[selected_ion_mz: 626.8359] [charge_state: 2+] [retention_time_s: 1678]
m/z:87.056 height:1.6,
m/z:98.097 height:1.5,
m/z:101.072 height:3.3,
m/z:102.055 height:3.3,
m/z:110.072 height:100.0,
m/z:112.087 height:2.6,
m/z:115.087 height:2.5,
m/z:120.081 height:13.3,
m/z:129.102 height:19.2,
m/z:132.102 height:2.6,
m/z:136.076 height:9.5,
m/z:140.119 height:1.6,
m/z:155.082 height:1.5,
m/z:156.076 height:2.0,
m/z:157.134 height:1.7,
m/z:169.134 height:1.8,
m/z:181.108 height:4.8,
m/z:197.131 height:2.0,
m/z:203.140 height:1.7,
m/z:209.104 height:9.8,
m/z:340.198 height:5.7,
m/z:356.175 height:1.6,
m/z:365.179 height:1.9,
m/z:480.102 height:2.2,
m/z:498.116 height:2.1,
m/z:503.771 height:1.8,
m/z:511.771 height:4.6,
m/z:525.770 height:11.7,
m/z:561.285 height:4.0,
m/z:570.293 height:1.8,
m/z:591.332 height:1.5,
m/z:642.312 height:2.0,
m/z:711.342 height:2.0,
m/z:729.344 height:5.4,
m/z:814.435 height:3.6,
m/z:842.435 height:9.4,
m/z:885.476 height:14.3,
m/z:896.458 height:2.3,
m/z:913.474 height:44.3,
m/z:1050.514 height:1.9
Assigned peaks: imm H 110.072 | b8 913.474 | a8 885.476 | b9^2 525.770 | int(AH) 209.104 | b7 842.435 | y3 340.198 | b6 729.344 | int(AH-28) 181.108 | b10^2 561.285 | a7 814.435 | imm E 102.055 | y1 132.102 | imm R-17 112.087 | b8-17 896.458 | b6-18 711.342 | b5 642.312 | b6^2 365.179 | b9 1050.514 | y2 203.140 | b6-18^2 356.175 | imm N 87.056
Proposed peptide: RENIESLAHAL, probability 99%
Modifications: none; Share of listed intensity explained: 76%; Cleavages seen: 6 of 10; Protein: DNA repair protein RAD50 (RAD50, Q92878); Protein positions: 1239-1249; Residues whose order the peaks leave open: R1-E5

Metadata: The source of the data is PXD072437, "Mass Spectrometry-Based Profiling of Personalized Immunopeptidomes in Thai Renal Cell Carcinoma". The sample was sourced from Homo sapiens. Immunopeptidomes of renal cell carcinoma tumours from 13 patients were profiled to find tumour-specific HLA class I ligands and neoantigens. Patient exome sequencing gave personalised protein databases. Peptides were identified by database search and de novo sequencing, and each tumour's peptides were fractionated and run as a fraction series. No digest: the peptides were measured without adding a protease. The mass spectrometer used for acquisition was Q Exactive HF.